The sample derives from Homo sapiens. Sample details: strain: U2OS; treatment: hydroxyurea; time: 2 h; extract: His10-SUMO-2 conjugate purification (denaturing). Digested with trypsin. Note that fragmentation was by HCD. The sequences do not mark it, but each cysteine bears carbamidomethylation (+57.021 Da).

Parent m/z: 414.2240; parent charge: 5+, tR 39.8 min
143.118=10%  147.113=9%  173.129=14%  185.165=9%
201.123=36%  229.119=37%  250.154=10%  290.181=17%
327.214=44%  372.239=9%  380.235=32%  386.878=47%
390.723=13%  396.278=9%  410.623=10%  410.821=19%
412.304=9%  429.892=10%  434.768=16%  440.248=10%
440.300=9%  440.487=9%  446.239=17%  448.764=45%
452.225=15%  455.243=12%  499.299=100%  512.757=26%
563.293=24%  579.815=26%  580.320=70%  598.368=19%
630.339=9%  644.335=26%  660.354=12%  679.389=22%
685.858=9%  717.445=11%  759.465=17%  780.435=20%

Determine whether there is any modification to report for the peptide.
No, none to report.

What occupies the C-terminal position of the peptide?
That is lysine (K).

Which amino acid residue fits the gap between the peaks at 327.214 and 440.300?
Delta = 113.086; match: leucine or isoleucine (L/I) (residue mass 113.084).

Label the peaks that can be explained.
147.113 = y1 | 580.320 = y4 | 679.389 = y5 | 780.435 = y6 | 390.723 = y6++ | 455.243 = y7++ | 512.757 = y8++ | 327.214 = b3 | 440.300 = b4 | 759.465 = b6 | 380.235 = b6++ | 448.764 = b7++ | 579.815 = b9++ | 386.878 = b9+++ | 644.335 = b10++ | 429.892 = b10+++ | 563.293 = y4-NH3 | 446.239 = y7-H2O++ | 440.248 = b7-NH3++ | 685.858 = b11-H2O++ | 412.304 = a4 | 410.623 = precursor-H2O^5 | 410.821 = precursor-NH3^5 | 173.129 = TV-CO internal | 201.123 = TV internal

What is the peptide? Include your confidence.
{"RIGLYRHFDETVNRYK": "firm"}

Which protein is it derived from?
Dolichyl-diphosphooligosaccharide--protein glycosyltransferase subunit 1 (RPN1, P04843), residues 489 to 504.

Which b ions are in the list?
b3, b4, b6, b7, b9 and b10.